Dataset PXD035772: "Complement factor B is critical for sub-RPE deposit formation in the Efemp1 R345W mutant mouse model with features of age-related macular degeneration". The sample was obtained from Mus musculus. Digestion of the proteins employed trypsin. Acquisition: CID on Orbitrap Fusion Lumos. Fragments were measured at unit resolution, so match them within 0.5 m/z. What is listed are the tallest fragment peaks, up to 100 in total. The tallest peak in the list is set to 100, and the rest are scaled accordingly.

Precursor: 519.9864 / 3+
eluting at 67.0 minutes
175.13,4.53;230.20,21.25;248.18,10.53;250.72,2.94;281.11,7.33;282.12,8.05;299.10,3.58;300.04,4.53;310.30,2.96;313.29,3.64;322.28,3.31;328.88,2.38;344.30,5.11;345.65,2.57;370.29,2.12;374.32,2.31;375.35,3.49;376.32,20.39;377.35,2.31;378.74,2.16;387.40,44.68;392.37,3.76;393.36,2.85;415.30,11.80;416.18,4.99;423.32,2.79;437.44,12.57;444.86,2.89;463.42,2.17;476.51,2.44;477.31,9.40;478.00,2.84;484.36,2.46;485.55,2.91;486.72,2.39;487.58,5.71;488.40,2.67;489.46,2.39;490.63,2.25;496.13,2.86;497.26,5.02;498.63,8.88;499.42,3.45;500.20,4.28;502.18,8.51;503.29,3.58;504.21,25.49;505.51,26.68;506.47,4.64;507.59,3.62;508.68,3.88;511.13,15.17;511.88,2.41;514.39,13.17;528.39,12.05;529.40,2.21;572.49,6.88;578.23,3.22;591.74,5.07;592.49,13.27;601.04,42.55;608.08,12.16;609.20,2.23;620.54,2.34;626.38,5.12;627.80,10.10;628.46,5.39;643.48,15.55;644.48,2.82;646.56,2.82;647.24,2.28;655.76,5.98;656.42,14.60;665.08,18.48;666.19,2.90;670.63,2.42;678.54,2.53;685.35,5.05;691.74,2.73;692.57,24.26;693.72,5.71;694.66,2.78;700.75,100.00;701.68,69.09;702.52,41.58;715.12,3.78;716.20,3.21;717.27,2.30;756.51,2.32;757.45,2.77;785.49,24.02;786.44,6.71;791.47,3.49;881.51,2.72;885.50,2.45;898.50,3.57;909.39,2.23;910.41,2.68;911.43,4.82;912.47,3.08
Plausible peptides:
1) [TMT6plex]-NAIQEIQRK[TMT6plex] | 99%
Modified residues: a TMT 6/10/11-plex tag on the N-terminus and a TMT 6/10/11-plex tag on K9; Chemical formula: C62[13C]8H122N18[15N]2O19; Explained intensity: 20%; Backbone bonds with an ion: 7 of 8; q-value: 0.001; Precursor neutral mass: 1556.937 Da; Residues the ladder does not order: Q7-R8
Annotation: 376.32: y1 +K[TMT6plex], 387.40: y4^2 +IQR, 608.08: y8^2, 344.30: b1 +[TMT6plex]-N, 415.30: b2 +A, 528.39: b3 +I, 656.42: b4 +Q, 785.49: b5 +E, 898.50: b6 +I, 643.48: y3-NH3, 377.35: y1 M+1, 529.40: b3 M+1, 644.48: y3-NH3 M+1, 786.44: b5 M+1